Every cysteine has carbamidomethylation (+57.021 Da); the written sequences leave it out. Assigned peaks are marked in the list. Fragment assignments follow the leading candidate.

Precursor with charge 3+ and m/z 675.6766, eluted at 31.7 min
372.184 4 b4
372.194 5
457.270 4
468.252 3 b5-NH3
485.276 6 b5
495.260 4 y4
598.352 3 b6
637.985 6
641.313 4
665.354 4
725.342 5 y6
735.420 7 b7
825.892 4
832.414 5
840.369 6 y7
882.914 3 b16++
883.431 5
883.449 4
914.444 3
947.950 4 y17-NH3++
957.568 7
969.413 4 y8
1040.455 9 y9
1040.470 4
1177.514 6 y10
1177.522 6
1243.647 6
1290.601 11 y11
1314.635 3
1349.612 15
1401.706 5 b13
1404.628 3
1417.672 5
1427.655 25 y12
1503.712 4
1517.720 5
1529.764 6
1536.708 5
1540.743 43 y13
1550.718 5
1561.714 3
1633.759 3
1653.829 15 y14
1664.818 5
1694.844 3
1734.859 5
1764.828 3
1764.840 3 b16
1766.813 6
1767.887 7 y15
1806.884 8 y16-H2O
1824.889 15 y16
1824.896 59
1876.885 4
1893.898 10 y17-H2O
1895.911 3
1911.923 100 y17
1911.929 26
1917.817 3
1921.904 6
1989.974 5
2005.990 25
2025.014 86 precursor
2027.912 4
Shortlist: {"LSGNILHLHAEDTEYANK": "almost certain, 99%"}
PTMs: none; Molecular formula: C88H137N25O30; Calculated monoisotopic mass: 2023.9963 Da; Precursor error: +5.7 ppm; Bonds covered: 15 of 17; Taxon: Chryseobacterium nematophagum; Neutral mass: 2024.008 Da; Order not shown by the fragments: Y15-A16, N17-K18

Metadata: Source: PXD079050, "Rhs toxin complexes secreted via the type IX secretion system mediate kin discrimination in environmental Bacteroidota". Source organism: Chryseobacterium nematophagum. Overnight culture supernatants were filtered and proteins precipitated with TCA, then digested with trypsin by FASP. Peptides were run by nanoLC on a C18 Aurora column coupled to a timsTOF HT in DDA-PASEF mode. Sample conditions: material: culture supernatant (secreted proteins); time: overnight culture; extract: TCA precipitation. Proteolytic enzyme: trypsin. MS used: timsTOF HT.